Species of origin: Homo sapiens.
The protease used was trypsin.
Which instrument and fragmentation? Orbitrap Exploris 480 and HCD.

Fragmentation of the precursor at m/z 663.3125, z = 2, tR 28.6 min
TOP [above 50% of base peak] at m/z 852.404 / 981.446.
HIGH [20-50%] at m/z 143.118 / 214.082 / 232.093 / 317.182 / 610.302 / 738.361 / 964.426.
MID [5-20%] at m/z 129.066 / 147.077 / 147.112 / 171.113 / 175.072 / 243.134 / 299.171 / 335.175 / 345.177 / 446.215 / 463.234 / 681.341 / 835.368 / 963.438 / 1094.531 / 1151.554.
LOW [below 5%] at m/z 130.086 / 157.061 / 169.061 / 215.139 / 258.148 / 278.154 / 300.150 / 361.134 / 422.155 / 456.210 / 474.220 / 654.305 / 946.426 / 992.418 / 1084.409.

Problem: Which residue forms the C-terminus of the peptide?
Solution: Lysine, written K.

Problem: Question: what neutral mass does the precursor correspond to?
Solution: Evaluating 2 × (m/z − 1.00728) gives 1324.610 Da.

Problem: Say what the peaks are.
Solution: 129.066 int GA, 130.086 y1-NH3, 143.118 int GI-CO, 147.077 a2, 147.112 y1, 157.061 b2-H2O, 171.113 int GI, 175.072 b2, 214.082 b3-H2O, 215.139 int IE-CO, 232.093 b3, 243.134 int IE, 278.154 y2, 317.182 a4, 335.175 y3, 345.177 b4, 456.210 b5-H2O, 463.234 y4, 474.220 b5, 610.302 y5, 654.305 prec-H2O²⁺, 681.341 y6, 738.361 y7, 852.404 y8, 963.438 y9-H2O, 964.426 y9-NH3, 981.446 y9, 1094.531 y10, 1151.554 y11

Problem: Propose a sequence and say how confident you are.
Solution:
1. SSGIENGAFQGMK, probability 0.99

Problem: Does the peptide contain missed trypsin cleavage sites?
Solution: There are none.

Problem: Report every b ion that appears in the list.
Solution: b2, b3, b4 and b5.